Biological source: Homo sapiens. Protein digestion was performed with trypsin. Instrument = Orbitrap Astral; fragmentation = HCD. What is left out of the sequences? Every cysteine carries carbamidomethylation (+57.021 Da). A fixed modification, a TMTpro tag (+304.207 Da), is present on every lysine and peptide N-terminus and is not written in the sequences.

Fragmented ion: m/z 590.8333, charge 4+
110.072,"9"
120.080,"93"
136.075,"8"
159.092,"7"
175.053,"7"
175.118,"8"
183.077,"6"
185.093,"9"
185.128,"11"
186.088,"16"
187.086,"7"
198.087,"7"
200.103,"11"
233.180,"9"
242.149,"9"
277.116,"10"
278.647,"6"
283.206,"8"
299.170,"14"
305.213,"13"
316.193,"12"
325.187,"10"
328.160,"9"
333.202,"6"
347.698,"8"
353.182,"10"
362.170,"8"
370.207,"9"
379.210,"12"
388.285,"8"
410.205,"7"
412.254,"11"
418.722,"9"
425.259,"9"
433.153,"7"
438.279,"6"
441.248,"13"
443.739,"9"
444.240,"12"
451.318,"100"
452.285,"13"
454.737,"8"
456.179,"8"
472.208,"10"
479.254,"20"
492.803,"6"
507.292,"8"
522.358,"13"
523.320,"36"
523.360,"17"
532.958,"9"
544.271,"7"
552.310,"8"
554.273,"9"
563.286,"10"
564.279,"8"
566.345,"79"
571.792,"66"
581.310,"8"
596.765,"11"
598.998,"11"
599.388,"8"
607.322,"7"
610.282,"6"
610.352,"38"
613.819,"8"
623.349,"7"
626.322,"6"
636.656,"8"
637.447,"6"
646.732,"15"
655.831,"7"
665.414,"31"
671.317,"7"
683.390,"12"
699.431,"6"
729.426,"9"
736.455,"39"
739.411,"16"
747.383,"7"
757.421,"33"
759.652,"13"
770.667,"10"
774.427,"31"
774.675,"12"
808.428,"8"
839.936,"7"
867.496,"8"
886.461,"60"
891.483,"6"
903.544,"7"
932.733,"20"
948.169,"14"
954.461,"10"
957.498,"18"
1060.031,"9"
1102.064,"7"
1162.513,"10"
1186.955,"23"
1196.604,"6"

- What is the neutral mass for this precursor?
  (m/z − 1.00728) × 4 = 2359.304 Da.

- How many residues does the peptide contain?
  Residues: 17.

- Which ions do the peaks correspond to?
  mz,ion
120.080,imm F
242.149,internal GAL
299.170,internal LAN
305.213,tag ion
328.160,internal AQGA
370.207,internal QGAL
412.254,internal LANI
451.318,y1
452.285,b1
523.320,b2
566.345,y2
610.352,b3
665.414,y3
729.426,a4
736.455,y4
739.411,b4-H2O
757.421,b4
886.461,b5
957.498,b6

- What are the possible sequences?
  FASFEAQGALANIAVDK
Confidence in the match: secure

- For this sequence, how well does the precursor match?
  Calc. m/z 590.8331, error +0.3 ppm.

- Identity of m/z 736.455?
  m/z 736.455 represents y4, namely the last 4 residues (AVDK), charge 1+.